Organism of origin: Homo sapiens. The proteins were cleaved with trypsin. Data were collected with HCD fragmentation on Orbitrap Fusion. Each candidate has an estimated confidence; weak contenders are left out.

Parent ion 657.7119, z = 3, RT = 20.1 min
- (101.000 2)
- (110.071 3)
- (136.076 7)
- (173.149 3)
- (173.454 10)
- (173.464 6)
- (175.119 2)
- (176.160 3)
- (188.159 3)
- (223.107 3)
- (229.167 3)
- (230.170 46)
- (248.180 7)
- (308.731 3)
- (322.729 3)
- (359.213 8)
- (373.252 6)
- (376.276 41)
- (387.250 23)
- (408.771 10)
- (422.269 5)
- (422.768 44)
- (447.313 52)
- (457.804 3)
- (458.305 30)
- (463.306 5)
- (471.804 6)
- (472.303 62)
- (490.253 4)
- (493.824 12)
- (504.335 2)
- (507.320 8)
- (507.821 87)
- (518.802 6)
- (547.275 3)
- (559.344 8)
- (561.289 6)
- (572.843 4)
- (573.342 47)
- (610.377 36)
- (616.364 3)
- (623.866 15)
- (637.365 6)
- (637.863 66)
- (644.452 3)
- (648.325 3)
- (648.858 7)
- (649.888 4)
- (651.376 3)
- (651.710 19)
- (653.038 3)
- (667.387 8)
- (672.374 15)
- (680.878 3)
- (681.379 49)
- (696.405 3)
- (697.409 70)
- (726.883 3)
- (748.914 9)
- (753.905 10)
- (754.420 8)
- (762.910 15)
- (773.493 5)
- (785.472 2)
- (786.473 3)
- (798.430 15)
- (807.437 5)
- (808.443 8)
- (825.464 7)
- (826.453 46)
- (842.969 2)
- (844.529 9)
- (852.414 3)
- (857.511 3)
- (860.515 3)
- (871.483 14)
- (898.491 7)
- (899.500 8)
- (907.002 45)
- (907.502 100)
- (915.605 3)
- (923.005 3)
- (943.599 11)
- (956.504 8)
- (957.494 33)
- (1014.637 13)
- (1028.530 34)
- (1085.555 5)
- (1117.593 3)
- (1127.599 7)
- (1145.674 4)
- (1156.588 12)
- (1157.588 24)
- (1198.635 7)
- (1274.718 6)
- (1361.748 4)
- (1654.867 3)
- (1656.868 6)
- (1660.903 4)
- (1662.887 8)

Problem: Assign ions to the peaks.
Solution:
y1	376.276
y2	447.313
y3	610.377
y4	697.409
y5	826.453
y6	957.494
y7	1028.530
y8	1127.599
y9	1198.635
y11^2	842.969
b2	644.452
b2^2	322.729
b3	773.493
b3^2	387.250
b4	844.529
b4^2	422.768
b5	943.599
b5^2	472.303
b6	1014.637
b6^2	507.821
b7	1145.674
b7^2	573.342
b8	1274.718
b8^2	637.863
b9	1361.748
b9^2	681.379
b10^2	762.910
b11^2	798.430
y5-H2O	808.443
b9-H2O^2	672.374
b10-H2O^2	753.905
a5	915.605
p-H2O^3	651.710
Imm-Y	136.076
intact tag	230.170

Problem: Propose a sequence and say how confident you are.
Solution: {"[+229.1629]-GK[+229.1629]EAVAMESYAK[+229.1629]": 0.99}

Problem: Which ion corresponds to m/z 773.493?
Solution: m/z 773.493, ion b3, the first 3 residues (GKE), charge 1+.